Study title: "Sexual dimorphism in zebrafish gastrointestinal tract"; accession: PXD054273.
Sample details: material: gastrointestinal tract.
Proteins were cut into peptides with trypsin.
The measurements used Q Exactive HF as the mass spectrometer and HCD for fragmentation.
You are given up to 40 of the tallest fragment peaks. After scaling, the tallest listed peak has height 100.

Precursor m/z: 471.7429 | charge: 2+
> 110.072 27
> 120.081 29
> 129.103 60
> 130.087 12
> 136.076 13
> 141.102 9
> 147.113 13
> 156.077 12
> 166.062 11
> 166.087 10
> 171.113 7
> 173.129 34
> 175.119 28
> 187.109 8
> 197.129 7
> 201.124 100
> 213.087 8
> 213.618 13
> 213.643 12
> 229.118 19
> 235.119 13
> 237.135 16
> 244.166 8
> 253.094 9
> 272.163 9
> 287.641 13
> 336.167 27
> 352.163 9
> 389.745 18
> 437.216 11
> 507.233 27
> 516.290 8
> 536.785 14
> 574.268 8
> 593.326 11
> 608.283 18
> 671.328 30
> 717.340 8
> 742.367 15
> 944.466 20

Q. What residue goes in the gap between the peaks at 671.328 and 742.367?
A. The gap is 71.039, which matches alanine (A), residue mass 71.037.

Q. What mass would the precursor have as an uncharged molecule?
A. Multiplying (m/z − 1.00728) by 2 gives a neutral mass of 941.471 Da.

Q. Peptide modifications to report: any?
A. No, none.

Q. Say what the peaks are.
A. y1 175.119 | y3 437.216 | y4 2+ 287.641 | y5 671.328 | y5 2+ 336.167 | y6 742.367 | b2 201.124 | b3 272.163 | a2 173.129 | a3 244.166 | internal PH 235.119 | Imm-H 110.072 | Imm-F 120.081

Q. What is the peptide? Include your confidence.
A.
  SLAPHFDR: 0.99

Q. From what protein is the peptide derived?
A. Hexosyltransferase (b3gnt2a, A0A8M2B700), residues 169 to 176.

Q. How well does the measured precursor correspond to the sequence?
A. With a calculated m/z of 471.7432, the error comes to -0.7 ppm.

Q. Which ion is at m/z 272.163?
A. Peak at m/z 272.163, assigned b3: the first 3 residues (SLA), charge 1+.